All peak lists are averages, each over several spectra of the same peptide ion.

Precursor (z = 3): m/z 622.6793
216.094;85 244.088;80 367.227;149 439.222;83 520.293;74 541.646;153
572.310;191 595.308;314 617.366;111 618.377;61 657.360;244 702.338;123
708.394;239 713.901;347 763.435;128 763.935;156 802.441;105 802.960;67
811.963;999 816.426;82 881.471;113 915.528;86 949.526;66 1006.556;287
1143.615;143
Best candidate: NEPVIGLHGGALLGVTYR [99%]
Chemical formula: C84H136N24O24; Intensity explained: 87%; Bond coverage: 10 of 17; Residues whose order the peaks leave open: N1-E2, G6-L7, G10-L12, G14-V15, T16-R18
Peak labels:
y16^2	811.963
y14^2	713.901
y5	595.308
y10	1006.556
y13^2	657.360
y6	708.394
y11^2	572.310
y15^2 13C	763.935
y16^3	541.646
internal PVIG	367.227
y11	1143.615
y15^2	763.435
internal PVIGLH	617.366
a2	216.094
y3	439.222
b2	244.088
y16-18^2	802.960
y9	949.526
internal PVIGLH 13C	618.377

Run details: Taxon: Zea mays. How were the ions fragmented? By CID.